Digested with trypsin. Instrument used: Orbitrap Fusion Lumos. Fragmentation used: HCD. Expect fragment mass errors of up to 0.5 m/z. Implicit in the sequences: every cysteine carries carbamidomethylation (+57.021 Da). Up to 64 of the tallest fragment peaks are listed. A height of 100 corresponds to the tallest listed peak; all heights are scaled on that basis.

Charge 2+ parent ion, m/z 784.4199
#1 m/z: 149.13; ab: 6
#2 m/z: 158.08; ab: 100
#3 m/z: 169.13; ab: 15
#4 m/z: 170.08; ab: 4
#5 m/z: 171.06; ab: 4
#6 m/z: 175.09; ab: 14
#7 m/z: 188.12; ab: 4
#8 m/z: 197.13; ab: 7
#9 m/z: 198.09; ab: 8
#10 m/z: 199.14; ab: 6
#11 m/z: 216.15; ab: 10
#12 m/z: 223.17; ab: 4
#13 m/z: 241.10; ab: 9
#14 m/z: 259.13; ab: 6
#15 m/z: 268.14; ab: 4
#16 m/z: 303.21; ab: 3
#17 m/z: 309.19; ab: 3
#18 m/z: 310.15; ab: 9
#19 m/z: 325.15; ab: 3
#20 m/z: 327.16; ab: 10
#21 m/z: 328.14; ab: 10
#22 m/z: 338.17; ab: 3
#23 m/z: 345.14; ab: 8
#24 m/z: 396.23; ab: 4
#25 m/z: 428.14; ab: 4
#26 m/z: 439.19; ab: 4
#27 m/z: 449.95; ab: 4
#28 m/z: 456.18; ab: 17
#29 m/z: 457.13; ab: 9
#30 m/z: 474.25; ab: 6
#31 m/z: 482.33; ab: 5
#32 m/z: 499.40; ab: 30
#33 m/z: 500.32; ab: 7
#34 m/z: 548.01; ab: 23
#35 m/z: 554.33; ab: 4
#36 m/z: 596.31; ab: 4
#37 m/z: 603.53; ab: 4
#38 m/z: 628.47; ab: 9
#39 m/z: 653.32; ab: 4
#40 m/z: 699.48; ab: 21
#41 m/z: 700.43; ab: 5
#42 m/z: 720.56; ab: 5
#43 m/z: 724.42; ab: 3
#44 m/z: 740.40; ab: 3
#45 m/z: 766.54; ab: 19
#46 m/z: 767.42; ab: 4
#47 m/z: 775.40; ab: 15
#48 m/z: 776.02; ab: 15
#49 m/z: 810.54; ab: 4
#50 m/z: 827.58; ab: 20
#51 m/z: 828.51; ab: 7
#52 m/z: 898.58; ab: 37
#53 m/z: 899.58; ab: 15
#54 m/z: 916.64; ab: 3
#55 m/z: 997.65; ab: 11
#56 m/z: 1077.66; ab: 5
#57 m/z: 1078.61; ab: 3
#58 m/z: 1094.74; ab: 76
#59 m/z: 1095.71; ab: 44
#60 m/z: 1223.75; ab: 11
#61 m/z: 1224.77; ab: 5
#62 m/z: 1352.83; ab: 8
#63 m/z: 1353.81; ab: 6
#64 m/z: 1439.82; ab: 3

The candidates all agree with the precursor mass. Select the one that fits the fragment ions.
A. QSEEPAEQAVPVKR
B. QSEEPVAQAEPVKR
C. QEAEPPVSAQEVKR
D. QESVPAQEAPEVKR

Candidate B, QSEEPVAQAEPVKR. Matched b and y ion counts: 14 for A, 18 for B, 5 for C and 10 for D.

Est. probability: 0.90
Peaks accounted for:
175.09  y1
303.21  y2
499.40  y4
628.47  y5
699.48  y6
827.58  y7
898.58  y8
449.95  y8^2
997.65  y9
1094.74  y10
548.01  y10^2
1223.75  y11
1352.83  y12
1439.82  y13
720.56  y13^2
216.15  b2
345.14  b3
474.25  b4
158.08  y1-NH3
482.33  y4-NH3
810.54  y7-NH3
1077.66  y10-NH3
198.09  b2-H2O
327.16  b3-H2O
328.14  b3-NH3
456.18  b4-H2O
554.33  b5-NH3
653.32  b6-NH3
724.42  b7-NH3
188.12  a2
775.40  prec-H2O^2
500.32  y4+i
700.43  y6+i
828.51  y7+i
899.58  y8+i
1078.61  y10-NH3+i
1095.71  y10+i
1224.77  y11+i
1353.81  y12+i